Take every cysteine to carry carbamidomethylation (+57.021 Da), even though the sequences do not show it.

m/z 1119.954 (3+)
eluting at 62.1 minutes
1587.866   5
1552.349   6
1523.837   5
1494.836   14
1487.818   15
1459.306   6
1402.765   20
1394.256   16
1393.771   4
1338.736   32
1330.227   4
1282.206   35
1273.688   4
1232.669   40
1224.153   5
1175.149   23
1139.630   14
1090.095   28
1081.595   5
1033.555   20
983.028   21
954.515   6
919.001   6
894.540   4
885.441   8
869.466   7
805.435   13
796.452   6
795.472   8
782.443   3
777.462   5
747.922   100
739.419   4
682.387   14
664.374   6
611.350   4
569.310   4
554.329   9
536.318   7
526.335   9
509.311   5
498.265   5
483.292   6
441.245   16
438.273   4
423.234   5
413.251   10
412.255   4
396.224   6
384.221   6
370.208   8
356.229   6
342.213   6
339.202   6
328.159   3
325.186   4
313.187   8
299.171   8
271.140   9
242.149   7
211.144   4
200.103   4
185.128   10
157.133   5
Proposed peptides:
1. LAAGAGLQLVDAVLTGAVQN[Deamidated]GLALVRPPGHHGQR (confidence 98%)
Explained intensity: 87% | Cleavages seen: 19 of 33 | From protein: Polyamine deacetylase HDAC10 (HDAC10, Q969S8) | Residues: 105-138 | Organism: Homo sapiens
Peak labels: a2 (157.133); b2 (185.128); internal AAG (200.103); internal LQ (242.149); internal AAGA (271.140); internal GLQ (299.171); b4 (313.187); a5 (356.229); internal AGLQ (370.208); b5 (384.221); internal GLQL (412.255); a6 (413.251); b6-H2O (423.234); b6 (441.245); a7 (526.335); b7-H2O (536.318); b7 (554.329); b8-H2O (664.374); b8 (682.387); y14 2+ (747.922); b9-H2O (777.462); b9 (795.472); y15 2+ (805.435); y16 2+ (869.466); y8 (885.441); b10 (894.540); y17 2+ (919.001); y18 2+ (954.515); y19 2+ (983.028); y20 2+ (1033.555); y21 2+ (1090.095); y22 2+ (1139.630); y23 2+ (1175.149); y24-NH3 2+ (1224.153); y24 2+ (1232.669); y25-NH3 2+ (1273.688); y25 2+ (1282.206); y26-NH3 2+ (1330.227); y26 2+ (1338.736); y27-H2O 2+ (1393.771); y27-NH3 2+ (1394.256); y27 2+ (1402.765); y28 2+ (1459.306); y29 2+ (1487.818); y14 (1494.836)

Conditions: Origin (species): Homo sapiens. Proteolysis: trypsin. For these spectra the fragmentation method was HCD.